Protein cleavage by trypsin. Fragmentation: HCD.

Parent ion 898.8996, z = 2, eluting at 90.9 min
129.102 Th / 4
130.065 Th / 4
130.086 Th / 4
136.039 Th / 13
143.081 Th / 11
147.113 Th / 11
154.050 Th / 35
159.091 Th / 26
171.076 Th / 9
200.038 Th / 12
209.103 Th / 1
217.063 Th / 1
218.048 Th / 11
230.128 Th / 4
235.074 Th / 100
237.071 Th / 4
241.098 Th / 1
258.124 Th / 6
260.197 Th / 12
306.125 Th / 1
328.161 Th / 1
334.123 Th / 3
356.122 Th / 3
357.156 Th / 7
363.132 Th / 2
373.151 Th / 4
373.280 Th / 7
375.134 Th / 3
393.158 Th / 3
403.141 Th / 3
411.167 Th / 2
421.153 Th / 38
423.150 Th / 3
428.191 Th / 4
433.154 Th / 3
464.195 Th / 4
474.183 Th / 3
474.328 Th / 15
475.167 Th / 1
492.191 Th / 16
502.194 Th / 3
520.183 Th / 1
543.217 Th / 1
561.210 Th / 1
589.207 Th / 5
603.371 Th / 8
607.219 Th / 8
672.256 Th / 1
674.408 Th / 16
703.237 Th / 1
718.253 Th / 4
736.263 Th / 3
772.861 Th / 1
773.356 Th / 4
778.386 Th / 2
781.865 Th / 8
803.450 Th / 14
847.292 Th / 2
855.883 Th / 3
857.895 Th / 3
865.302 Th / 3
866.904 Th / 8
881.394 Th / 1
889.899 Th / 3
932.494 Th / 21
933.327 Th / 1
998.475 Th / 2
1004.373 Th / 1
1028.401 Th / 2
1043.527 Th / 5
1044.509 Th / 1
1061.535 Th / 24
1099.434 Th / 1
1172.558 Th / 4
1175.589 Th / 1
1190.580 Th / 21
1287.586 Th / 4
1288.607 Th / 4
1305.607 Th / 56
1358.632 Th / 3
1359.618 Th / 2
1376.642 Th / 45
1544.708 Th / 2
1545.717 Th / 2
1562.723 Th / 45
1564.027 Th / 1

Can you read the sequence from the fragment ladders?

With a charge of 2+, the precursor at m/z 898.8996 amounts to 1795.785 Da as a neutral molecule.

Reading from the C-terminal end, the y series starts at water plus a proton (19.018):
y1 147.113: +128.095 = K
y2 260.197: +113.084 = L/I
y3 373.280: +113.083 = L/I
y4 474.328: +101.048 = T
y5 603.371: +129.043 = E
y6 674.408: +71.037 = A
y7 803.450: +129.042 = E
y8 932.494: +129.044 = E
y9 1061.535: +129.041 = E
y10 1190.580: +129.045 = E
y11 1305.607: +115.027 = D
y12 1376.642: +71.035 = A
y13 1562.723: +186.081 = W
Gap between the last y ion and the whole peptide (MH+): 234.07 = possibly M(+15.99) + S

b series | from N-terminus | start H+ (1.007):
b2 235.074: +234.067 = possibly M(+15.99) + S
b3 421.153: +186.079 = W
b4 492.191: +71.038 = A
b5 607.219: +115.028 = D
b6 736.263: +129.044 = E
b7 865.302: +129.039 = E

That gives <gap 234.067>WADEEEEAETLLK; these steps do not settle the rest. L = Leu or Ile.

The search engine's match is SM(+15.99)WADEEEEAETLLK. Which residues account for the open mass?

SM(+15.99) accounts for the 234.067 gap (calc. 234.067).
Whole peptide: calculated 1795.782 Da, measured 1795.785.

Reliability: confident
Assignments:
- 147.113: y1
- 260.197: y2
- 373.280: y3
- 474.328: y4
- 603.371: y5
- 674.408: y6
- 803.450: y7
- 932.494: y8
- 1061.535: y9
- 1190.580: y10
- 1305.607: y11
- 1376.642: y12
- 1562.723: y13
- 781.865: y13^2
- 235.074: b2
- 421.153: b3
- 492.191: b4
- 607.219: b5
- 736.263: b6
- 865.302: b7
- 129.102: y1-H2O
- 130.086: y1-NH3
- 1043.527: y9-H2O
- 1044.509: y9-NH3
- 1172.558: y10-H2O
- 1287.586: y11-H2O
- 1358.632: y12-H2O
- 1359.618: y12-NH3
- 1544.708: y13-H2O
- 772.861: y13-H2O^2
- 773.356: y13-NH3^2
- 171.076: b2-CH4SO
- 217.063: b2-H2O
- 357.156: b3-CH4SO
- 403.141: b3-H2O
- 428.191: b4-CH4SO
- 474.183: b4-H2O
- 543.217: b5-CH4SO
- 589.207: b5-H2O
- 718.253: b6-H2O
- 847.292: b7-H2O
- 393.158: a3
- 464.195: a4
- 866.904: precursor-CH4SO^2
- 889.899: precursor-H2O^2
- 230.128: int. WA-CO
- 258.124: int. WA
- 306.125: int. M(+15.99)W-CO
- 334.123: int. M(+15.99)W
- 373.151: int. WAD
- 502.194: int. WADE
- 520.183: int. M(+15.99)WAD
- 159.091: imm(W)
- 1545.717: y13-H2O+i